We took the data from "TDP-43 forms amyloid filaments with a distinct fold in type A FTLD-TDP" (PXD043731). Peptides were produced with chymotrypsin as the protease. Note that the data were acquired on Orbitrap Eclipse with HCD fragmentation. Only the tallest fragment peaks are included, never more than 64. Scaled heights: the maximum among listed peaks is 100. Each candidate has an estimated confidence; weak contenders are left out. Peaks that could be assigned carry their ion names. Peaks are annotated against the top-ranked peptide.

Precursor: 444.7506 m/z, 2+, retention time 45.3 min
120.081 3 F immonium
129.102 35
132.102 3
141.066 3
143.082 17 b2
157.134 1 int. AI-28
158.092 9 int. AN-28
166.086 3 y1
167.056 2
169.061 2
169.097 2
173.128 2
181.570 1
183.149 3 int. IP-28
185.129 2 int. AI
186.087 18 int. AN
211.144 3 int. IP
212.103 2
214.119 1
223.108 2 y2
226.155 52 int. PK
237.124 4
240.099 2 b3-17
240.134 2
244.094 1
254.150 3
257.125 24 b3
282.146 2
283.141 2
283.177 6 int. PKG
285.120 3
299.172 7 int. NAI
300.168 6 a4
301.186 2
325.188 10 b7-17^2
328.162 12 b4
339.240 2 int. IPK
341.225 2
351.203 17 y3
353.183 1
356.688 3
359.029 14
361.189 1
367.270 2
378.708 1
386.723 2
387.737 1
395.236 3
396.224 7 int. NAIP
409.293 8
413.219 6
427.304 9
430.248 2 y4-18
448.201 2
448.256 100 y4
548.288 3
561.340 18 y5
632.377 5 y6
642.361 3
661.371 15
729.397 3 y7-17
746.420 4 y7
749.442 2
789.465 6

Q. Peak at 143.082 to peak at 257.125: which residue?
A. The gap amounts to 114.043; the matching residue is asparagine (N) at residue mass 114.043.

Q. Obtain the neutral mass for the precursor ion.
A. 887.487 Da, found by subtracting 1.00728 from the m/z and multiplying the difference by 2.

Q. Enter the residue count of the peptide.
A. It contains 9 residues.

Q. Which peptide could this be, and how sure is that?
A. AANAIPKGF, 99%

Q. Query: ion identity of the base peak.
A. The ion y4 accounts for m/z 448.256: the last 4 residues (PKGF), charge 1+.